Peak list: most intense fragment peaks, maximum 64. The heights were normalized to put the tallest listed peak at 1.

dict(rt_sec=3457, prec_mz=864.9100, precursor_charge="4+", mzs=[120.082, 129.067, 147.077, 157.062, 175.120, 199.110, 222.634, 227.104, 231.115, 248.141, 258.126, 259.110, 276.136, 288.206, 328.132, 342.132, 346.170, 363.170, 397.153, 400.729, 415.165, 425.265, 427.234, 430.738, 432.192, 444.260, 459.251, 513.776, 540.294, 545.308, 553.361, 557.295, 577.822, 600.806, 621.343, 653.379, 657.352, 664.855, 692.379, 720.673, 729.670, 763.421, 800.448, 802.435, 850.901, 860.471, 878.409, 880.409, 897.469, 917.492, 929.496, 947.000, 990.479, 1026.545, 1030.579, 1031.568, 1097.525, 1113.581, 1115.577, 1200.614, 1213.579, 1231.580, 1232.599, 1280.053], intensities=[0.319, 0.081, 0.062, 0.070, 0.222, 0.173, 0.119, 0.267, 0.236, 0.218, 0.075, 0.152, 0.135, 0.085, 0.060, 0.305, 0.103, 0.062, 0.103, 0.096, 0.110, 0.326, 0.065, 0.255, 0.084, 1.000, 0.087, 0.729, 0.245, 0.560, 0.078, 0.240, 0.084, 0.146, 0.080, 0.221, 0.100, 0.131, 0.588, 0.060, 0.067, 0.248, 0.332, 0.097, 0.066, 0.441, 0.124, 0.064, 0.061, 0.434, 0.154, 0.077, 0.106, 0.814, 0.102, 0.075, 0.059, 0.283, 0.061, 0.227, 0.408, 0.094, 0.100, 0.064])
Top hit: LPLFQ[Deamidated]YNC[Carbamidomethyl]RQFSSPEDC[Carbamidomethyl]LSSPEFLDHIR (prob. 0.30); alternatively LPLFQYN[Deamidated]C[Carbamidomethyl]RQFSSPEDC[Carbamidomethyl]LSSPEFLDHIR (prob. 0.30); alternatively LPLFQYNC[Carbamidomethyl]RQ[Deamidated]FSSPEDC[Carbamidomethyl]LSSPEFLDHIR (prob. 0.20); alternatively LPLFQYNC[Carbamidomethyl]RQFSSPEDC[Carbamidomethyl]LSSPEFLDHIR picked at isotope +1 (prob. 0.05)
Protein match: Neuroglobin (NGB, Q9NPG2); Protein's organism: Homo sapiens; Neutral mass: 3455.611 Da
Peak labels, assuming the first:
m/z 120.082: Imm-F
m/z 175.120: y1
m/z 288.206: y2
m/z 342.132: internal PED
m/z 363.170: internal QFS
m/z 400.729: y6++
m/z 425.265: y3
m/z 513.776: y8++
m/z 540.294: y4
m/z 557.295: y9++
m/z 600.806: y10++
m/z 653.379: y5
m/z 657.352: y11++
m/z 800.448: y6
m/z 929.496: y7
m/z 1026.545: y8
m/z 1113.581: y9
m/z 1200.614: y10

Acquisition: The origin of the sample is Homo sapiens. Peptide fragmentation: HCD.